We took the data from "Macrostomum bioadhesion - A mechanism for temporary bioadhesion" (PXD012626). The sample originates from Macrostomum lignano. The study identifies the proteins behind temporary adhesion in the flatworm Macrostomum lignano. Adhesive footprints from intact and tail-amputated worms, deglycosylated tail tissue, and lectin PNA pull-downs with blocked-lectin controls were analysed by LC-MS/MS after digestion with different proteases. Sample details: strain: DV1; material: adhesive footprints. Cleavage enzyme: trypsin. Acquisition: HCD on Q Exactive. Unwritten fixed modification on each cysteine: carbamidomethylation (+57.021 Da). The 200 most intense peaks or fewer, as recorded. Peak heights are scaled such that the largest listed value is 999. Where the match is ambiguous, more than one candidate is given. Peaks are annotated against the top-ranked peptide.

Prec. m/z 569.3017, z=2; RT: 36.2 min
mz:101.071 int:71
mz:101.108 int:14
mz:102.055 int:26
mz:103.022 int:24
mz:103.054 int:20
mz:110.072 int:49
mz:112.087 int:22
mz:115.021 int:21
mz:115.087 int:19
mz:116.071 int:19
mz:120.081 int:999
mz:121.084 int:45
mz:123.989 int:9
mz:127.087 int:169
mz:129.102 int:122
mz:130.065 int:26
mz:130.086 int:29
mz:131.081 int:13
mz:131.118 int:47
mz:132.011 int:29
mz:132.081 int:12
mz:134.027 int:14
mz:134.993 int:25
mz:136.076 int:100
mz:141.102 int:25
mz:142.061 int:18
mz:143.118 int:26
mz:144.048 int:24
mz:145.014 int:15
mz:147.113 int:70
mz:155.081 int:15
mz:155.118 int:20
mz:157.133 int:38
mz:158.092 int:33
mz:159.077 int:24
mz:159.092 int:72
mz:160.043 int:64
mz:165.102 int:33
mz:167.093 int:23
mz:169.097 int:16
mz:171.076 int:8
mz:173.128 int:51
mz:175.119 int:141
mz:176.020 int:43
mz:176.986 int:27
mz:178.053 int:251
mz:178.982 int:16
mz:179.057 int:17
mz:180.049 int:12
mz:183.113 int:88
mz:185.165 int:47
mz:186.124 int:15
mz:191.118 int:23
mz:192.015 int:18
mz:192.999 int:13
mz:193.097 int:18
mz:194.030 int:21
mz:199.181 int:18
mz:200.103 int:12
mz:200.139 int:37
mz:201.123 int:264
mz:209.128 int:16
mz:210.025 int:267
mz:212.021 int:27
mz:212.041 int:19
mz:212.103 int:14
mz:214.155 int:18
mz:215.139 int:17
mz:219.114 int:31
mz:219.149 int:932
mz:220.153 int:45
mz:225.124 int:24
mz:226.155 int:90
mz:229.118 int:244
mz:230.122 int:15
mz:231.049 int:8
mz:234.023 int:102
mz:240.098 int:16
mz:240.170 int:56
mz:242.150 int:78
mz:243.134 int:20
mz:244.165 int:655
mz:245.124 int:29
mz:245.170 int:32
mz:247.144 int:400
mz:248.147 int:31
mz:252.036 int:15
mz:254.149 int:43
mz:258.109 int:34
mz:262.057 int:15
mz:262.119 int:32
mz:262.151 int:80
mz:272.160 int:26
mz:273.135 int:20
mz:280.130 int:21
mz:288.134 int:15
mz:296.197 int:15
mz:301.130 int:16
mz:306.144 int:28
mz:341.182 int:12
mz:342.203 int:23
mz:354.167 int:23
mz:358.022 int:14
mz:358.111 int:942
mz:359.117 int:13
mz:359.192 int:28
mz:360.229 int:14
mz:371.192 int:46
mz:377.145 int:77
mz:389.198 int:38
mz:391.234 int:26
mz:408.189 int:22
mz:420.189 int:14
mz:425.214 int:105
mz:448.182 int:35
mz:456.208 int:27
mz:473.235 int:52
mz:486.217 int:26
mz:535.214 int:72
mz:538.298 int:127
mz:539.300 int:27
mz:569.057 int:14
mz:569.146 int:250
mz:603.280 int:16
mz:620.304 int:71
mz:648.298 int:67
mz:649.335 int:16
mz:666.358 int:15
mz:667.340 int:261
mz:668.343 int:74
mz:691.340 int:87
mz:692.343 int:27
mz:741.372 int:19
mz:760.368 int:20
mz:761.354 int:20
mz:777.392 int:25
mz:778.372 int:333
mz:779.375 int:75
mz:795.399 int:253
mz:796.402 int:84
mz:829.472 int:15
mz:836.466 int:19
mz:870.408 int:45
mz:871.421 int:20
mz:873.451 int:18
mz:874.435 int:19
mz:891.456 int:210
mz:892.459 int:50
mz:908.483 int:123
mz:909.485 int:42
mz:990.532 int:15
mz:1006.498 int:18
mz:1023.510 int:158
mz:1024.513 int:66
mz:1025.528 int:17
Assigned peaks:
147.113 y1
244.165 y2
359.192 y3
473.235 y4
620.304 y5
691.340 y6
778.372 y7
891.456 y8
990.532 y9
247.144 b2
360.229 b3
129.102 y1-H2O
130.086 y1-NH3
226.155 y2-H2O
341.182 y3-H2O
456.208 y4-NH3
603.280 y5-NH3
760.368 y7-H2O
873.451 y8-H2O
874.435 y8-NH3
219.149 a2
254.149 int. ISA-H2O
272.160 int. ISA
288.134 int. SAF-H2O
306.144 int. SAF
377.145 int. FND
420.189 int. SAFN
448.182 int. AFND
101.108 imm. K
120.081 imm. F
121.084 imm. F M+1
220.153 a2 M+1
245.170 y2 M+1
248.147 b2 M+1
692.343 y6 M+1
779.375 y7 M+1
892.459 y8 M+1
ID: FVISAFNDPK
Estimated confidence: 99%
Other contenders: nothing close
Elemental formula: C54H80N12O15
Monoisotopic mass: 1136.5866 Da
Precursor mass error: +2.0 ppm
Backbone bonds with an ion: 9 of 9
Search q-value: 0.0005
Precursor neutral mass: 1136.589 Da
Stretches of unproven order: none
Likely co-fragmented peptide: IDIQELYSR (2+), giving y1 175.119, b2 229.118, y2 262.151, b3 342.203, y3 425.214, y4 538.298, y5 667.340, y6 795.399, y7 908.483, y8 1023.510